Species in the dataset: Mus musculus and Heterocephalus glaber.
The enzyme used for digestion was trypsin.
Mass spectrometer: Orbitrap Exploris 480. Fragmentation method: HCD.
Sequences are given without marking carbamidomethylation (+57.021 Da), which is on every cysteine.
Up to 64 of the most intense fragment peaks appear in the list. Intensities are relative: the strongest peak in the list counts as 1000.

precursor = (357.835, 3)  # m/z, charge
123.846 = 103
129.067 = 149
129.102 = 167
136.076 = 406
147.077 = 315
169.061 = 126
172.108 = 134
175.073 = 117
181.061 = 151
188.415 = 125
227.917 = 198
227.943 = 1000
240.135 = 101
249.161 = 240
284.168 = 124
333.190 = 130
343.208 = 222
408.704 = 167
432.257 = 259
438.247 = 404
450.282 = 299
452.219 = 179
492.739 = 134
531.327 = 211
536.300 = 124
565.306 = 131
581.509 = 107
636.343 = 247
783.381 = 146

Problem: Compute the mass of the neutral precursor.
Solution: Mass (neutral) 1070.483 Da, computed as (m/z − 1.00728) × 3.

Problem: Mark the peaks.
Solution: 450.282 -> y3 +FRK; 565.306 -> y4 +D; 636.343 -> y5 +A; 783.381 -> y6 +M[Oxidation]; 492.739 -> y8++ +SN; 175.073 -> b2 +SS; 129.102 -> y1-H2O; 147.077 -> a2

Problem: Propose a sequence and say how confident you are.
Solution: SSNM[Oxidation]ADFRK
Confidence: near certain